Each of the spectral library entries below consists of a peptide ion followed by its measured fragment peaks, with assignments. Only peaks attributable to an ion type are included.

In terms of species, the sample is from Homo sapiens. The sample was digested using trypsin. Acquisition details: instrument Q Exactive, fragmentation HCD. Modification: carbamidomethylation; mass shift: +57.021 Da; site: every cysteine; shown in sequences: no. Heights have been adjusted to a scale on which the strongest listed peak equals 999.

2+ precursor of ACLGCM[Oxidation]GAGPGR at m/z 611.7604
133.043 66 "immonium C(cam)";
175.119 78 "y1";
204.080 223 "a2";
232.075 826 "b2";
232.140 24 "y2";
246.127 153 "int(CL-28)";
274.122 37 "int(CL)";
312.167 21 "y3-17";
329.193 135 "y3";
331.142 79 "int(CLG)";
345.159 64 "b3";
369.187 28 "y4-17";
386.214 339 "y4";
402.179 26 "b4";
411.172 71 "y8(2+)";
439.684 35 "y9(2+)";
457.251 85 "y5";
464.227 41 "y10-64(2+)";
496.225 126 "y10(2+)";
514.272 373 "y6";
576.242 106 "y11(2+)";
597.309 137 "y7-64";
661.307 210 "y7";
757.339 163 "y8-64";
814.360 873 "y9-64";
821.337 162 "y8";
878.358 999 "y9";
927.444 629 "y10-64";
991.442 570 "y10"
Match confidence: very strong

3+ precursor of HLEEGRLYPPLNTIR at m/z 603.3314
102.055 71 "immonium E";
110.071 814 "immonium H";
136.076 237 "immonium Y";
158.092 86 "y1-17";
175.119 276 "y1";
197.129 95 "int(TI-18)";
215.139 178 "int(TI)";
223.155 364 "a2";
243.145 510 "y4-18(2+)";
251.150 326 "b2";
311.171 158 "int(LNT-18)";
329.181 108 "int(LNT)";
361.682 73 "b6(2+)";
372.224 86 "y3-17";
389.250 339 "y3";
405.745 126 "y7(2+)";
499.755 99 "b8(2+)";
650.379 233 "y11(2+)";
713.429 145 "y6";
714.901 152 "y12(2+)";
779.421 999 "y13(2+)";
810.482 283 "y7";
835.963 966 "y14(2+)";
973.549 55 "y8";
998.503 75 "b8";
1086.624 62 "y9"
Match confidence: very strong

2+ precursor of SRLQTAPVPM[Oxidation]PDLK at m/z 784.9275
129.102 225 "y1-18";
130.086 76 "y1-17";
147.113 146 "y1";
242.186 31 "y2-18";
260.197 257 "y2";
326.171 43 "int(PDL)";
377.714 26 "b7(2+)";
454.265 45 "y4-18";
457.175 82 "int(PM[Oxidation]PD)";
472.276 262 "y4";
570.259 32 "int(PM[Oxidation]PDL)";
586.332 34 "b5";
652.365 195 "y6-64";
657.366 113 "b6";
716.364 199 "y6";
752.926 999 "precursor-64(2+)";
775.916 33 "precursor-18(2+)";
825.492 265 "a8";
848.486 37 "y8-64";
853.487 741 "b8";
912.487 54 "y8";
1033.579 161 "b10-64";
1097.575 187 "b10";
1245.658 225 "b12-64";
1309.653 136 "b12";
1358.739 40 "b13-64";
1422.739 40 "b13"
Match confidence: very strong

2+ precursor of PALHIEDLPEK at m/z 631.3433
110.071 441 "immonium H";
129.102 390 "y1-18";
130.086 258 "y1-17";
141.102 282 "a2";
147.113 468 "y1";
169.097 730 "b2";
199.108 108 "int(PE-28)";
217.082 157 "int(ED-28)";
223.155 168 "int(LH-28)";
227.102 237 "int(PE)";
245.077 295 "int(ED)";
251.150 347 "int(LH)";
258.145 130 "y2-18";
276.155 122 "y2";
282.181 198 "b3";
322.188 79 "int(ALH)";
355.196 82 "y3-18";
373.208 999 "y3";
388.700 134 "b7(2+)";
391.244 246 "a4";
419.240 396 "b4";
486.292 520 "y4";
490.755 543 "y8(2+)";
495.219 220 "int(HIED)";
504.330 76 "a5";
532.324 219 "b5";
547.297 173 "y9(2+)";
582.816 125 "y10(2+)";
601.318 110 "y5";
661.368 104 "b6";
730.360 355 "y6";
776.392 615 "b7";
843.444 659 "y7";
861.482 118 "a8";
889.476 521 "b8";
980.503 559 "y8";
1093.588 136 "y9";
1115.574 97 "b10";
1164.625 91 "y10"
Match confidence: very strong

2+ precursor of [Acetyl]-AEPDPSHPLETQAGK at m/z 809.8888
102.055 222 "immonium E";
110.071 207 "immonium H";
114.055 113 "b1";
129.102 246 "y1-18";
130.086 59 "y1-17";
147.113 140 "y1";
185.091 56 "int(PS)";
186.123 45 "y2-18";
204.134 222 "y2";
213.087 237 "int(PD)";
243.097 89 "b2";
275.171 174 "y3";
304.140 81 "int(PSH-18)";
322.151 92 "int(PSH)";
397.172 74 "int(PDPS)";
490.760 144 "y9(2+)";
504.277 136 "y5";
534.228 126 "int(PDPSH)";
573.797 75 "y11-18(2+)";
582.803 711 "y11(2+)";
633.316 56 "y6";
661.325 39 "int(PSHPLE)";
679.834 39 "y13-18(2+)";
688.842 638 "y13(2+)";
744.360 162 "y14-18(2+)";
746.405 37 "y7";
748.326 81 "a7";
758.309 73 "b7-18";
776.318 128 "b7";
800.878 42 "precursor-18(2+)";
801.377 52 "precursor-17(2+)";
825.441 50 "y8-18";
843.455 999 "y8";
980.516 136 "y9";
986.449 36 "b9";
1067.548 65 "y10";
1115.503 76 "b10";
1164.599 333 "y11";
1216.539 39 "b11";
1279.623 84 "y12";
1344.603 75 "b12";
1376.677 186 "y13";
1415.638 66 "b13"
Match confidence: very strong